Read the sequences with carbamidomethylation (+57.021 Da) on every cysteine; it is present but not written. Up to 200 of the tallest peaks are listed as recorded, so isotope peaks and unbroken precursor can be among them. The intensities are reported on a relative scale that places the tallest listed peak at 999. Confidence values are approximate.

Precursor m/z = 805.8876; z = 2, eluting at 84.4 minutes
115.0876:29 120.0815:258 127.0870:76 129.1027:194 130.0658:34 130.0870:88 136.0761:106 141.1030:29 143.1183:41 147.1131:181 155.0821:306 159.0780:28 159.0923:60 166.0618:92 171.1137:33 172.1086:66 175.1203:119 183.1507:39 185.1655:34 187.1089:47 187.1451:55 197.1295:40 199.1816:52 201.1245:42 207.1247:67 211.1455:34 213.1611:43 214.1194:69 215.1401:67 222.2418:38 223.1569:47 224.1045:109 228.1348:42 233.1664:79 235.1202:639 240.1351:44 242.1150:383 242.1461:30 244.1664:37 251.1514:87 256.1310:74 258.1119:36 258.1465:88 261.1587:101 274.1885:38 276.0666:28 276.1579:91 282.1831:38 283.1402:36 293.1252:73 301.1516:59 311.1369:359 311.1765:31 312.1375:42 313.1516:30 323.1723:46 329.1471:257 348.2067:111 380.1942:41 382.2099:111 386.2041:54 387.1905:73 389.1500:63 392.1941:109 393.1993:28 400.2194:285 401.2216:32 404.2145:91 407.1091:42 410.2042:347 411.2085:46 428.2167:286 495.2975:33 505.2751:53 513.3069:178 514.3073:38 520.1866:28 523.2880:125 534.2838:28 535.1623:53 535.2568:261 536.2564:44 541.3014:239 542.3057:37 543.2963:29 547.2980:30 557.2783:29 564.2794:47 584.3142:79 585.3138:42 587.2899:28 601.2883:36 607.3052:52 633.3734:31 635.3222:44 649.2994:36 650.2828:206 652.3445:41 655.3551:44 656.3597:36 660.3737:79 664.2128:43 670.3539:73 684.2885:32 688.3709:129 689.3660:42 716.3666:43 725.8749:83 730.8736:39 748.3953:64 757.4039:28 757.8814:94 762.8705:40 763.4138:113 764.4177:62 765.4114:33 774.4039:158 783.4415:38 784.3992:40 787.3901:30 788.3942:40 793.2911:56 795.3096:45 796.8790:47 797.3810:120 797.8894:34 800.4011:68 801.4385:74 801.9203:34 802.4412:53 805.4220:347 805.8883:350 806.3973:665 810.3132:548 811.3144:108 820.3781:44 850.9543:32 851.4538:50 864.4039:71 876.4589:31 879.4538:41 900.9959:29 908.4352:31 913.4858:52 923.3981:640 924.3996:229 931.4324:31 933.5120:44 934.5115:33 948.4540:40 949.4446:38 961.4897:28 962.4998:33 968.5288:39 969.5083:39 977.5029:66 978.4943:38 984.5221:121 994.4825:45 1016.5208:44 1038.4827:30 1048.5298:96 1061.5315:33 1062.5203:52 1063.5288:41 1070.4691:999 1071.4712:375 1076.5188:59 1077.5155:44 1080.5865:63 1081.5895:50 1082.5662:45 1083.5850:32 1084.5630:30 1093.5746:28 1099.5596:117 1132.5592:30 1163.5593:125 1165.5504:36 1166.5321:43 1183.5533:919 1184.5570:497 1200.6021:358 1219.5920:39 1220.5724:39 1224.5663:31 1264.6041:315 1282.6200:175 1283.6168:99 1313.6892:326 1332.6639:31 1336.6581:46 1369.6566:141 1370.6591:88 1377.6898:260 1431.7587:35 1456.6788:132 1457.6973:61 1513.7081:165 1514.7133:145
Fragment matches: 120.0815 is imm F, 127.0870 is a2, 129.1027 is y1-H2O, 130.0870 is y1-NH3, 147.1131 is y1, 155.0821 is b2, 185.1655 is VL-CO internal, 187.1089 is SV internal, 213.1611 is VL internal, 214.1194 is a3, 224.1045 is b3-H2O, 233.1664 is LF-CO internal, 242.1150 is b3, 258.1119 is QE internal, 258.1465 is y2-H2O, 261.1587 is LF internal, 276.0666 is CD internal, 276.1579 is y2, 301.1516 is a4, 311.1369 is b4-H2O, 312.1375 is b4-H2O iso1, 329.1471 is b4, 386.2041 is y3-H2O, 387.1905 is y3-NH3, 389.1500 is LCD internal, 400.2194 is a5, 401.2216 is a5 iso1, 404.2145 is y3, 407.1091 is CDM internal, 410.2042 is b5-H2O, 411.2085 is b5-H2O iso1, 428.2167 is b5, 513.3069 is a6, 514.3073 is a6 iso1, 523.2880 is b6-H2O, 535.1623 is CDMQ internal, 535.2568 is y4, 536.2564 is y4 iso1, 541.3014 is b6, 542.3057 is b6 iso1, 650.2828 is y5, 660.3737 is a7, 670.3539 is b7-H2O, 688.3709 is b7, 783.4415 is b8-H2O, 793.2911 is y6-NH3, 796.8790 is parent-H2O++, 797.3810 is parent-NH3++, 797.8894 is parent-NH3++ iso1, 805.8883 is parent++, 806.3973 is parent++ iso1, 810.3132 is y6, 811.3144 is y6 iso1, 923.3981 is y7, 924.3996 is y7 iso1, 961.4897 is b9, 962.4998 is b9 iso1, 1070.4691 is y8, 1071.4712 is y8 iso1, 1076.5188 is b10, 1077.5155 is b10 iso1, 1165.5504 is y9-H2O, 1166.5321 is y9-NH3, 1183.5533 is y9, 1184.5570 is y9 iso1, 1264.6041 is y10-H2O, 1282.6200 is y10, 1283.6168 is y10 iso1, 1369.6566 is y11, 1370.6591 is y11 iso1, 1456.6788 is y12, 1513.7081 is y13, 1514.7133 is y13 iso1
Leading candidate: PGSSVLFLCDMQEK (firm, 99%)
Chemical formula: C69H111N17O23S2
Calculated mass: 1609.7480 Da
Explained intensity: 61%
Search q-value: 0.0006
Species: Homo sapiens
Observed mass: 1609.761 Da
Stretches of unproven order: none

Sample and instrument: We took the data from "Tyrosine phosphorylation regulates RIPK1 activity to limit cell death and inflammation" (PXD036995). The specimen is from Homo sapiens. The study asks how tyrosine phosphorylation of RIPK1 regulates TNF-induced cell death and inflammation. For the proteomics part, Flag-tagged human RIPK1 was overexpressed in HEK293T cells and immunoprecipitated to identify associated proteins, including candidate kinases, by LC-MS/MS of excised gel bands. Digestion protease: trypsin. The fragmentation method was HCD, and the measurements were made on Orbitrap Fusion.